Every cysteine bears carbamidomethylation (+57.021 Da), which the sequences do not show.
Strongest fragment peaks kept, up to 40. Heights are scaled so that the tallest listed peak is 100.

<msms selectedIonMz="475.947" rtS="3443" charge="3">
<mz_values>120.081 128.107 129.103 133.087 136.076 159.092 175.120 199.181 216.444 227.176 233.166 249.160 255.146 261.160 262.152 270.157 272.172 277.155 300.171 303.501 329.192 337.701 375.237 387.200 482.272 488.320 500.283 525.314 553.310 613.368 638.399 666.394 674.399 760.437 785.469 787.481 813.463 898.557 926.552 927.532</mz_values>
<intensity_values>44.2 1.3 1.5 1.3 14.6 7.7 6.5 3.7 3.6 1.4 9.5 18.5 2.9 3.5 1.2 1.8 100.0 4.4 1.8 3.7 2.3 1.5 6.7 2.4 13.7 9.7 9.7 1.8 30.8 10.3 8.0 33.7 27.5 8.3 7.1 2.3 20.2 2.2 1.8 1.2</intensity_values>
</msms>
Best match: RLPDALFIIDPR
Match probability: 0.99
Competing matches: n/a
Monoisotopic mass: 1424.8140 Da | Measured neutral mass: 1424.819 Da | Stretches of unproven order: R1-D4
Explained peaks:
120.081	immonium F
175.120	y1+
199.181	int(II-CO)
227.176	int(II)
233.166	int(LF-CO)
255.146	y2-NH3+
261.160	int(LF)
272.172	y2+
387.200	y3+
482.272	b4+
500.283	y4+
525.314	a5+
553.310	b5+
613.368	y5+
638.399	a6+
666.394	b6+
760.437	y6+
785.469	a7+
813.463	b7+
898.557	a8+
926.552	b8+
927.532	y8-NH3+

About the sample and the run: Sampled organism(s): Cohnella sp. Sample conditions: strain: 56 VKM B-36720; genome: JAZDQE000000000; material: culture supernatant (secretome); extract: in-gel tryptic digest. Enzymatic digestion was performed using trypsin. Which instrument and fragmentation? Q Exactive HF and HCD.